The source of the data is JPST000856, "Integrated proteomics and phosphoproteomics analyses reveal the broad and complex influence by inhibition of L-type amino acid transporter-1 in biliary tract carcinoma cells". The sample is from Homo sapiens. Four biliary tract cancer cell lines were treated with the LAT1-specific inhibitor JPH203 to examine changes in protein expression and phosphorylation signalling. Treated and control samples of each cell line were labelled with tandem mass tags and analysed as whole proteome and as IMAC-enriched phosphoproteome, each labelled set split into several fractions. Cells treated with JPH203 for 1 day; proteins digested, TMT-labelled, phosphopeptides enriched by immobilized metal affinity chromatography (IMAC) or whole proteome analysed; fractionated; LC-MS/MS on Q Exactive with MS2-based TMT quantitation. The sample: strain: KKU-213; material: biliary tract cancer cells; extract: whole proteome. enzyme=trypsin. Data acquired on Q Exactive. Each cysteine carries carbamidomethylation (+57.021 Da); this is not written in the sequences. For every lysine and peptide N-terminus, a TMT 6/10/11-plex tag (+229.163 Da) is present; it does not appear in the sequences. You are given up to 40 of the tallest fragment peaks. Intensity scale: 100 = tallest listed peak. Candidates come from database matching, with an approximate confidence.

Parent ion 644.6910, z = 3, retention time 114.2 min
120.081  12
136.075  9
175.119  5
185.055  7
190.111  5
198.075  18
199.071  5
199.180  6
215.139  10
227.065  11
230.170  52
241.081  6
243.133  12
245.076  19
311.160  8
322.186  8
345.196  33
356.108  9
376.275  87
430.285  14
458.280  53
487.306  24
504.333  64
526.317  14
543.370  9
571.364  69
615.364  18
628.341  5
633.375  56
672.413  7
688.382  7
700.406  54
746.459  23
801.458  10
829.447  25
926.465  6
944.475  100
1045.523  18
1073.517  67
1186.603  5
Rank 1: DLLEEDELLEQK, probability 99%
PTMs: only the fixed ones
Chemical formula: C79[13C]8H144N16[15N]2O30
Intensity explained: 87%
Observed mass: 1931.051 Da
Assignments: 215.14 [int. LE-CO] | 227.07 [int. ED-H2O] | 230.17 [intact tag] | 243.13 [int. LE] | 245.08 [int. ED] | 345.20 [b1] | 376.28 [y1] | 430.29 [a2] | 458.28 [b2] | 487.31 [y2-NH3] | 504.33 [y2] | 543.37 [a3] | 571.36 [b3] | 615.36 [y3-H2O] | 633.38 [y3] | 672.41 [a4] | 700.41 [b4] | 746.46 [y4] | 801.46 [a5] | 829.45 [b5] | 926.47 [b6-H2O] | 944.48 [b6] | 1045.52 [a7] | 1073.52 [b7] | 1186.60 [b8]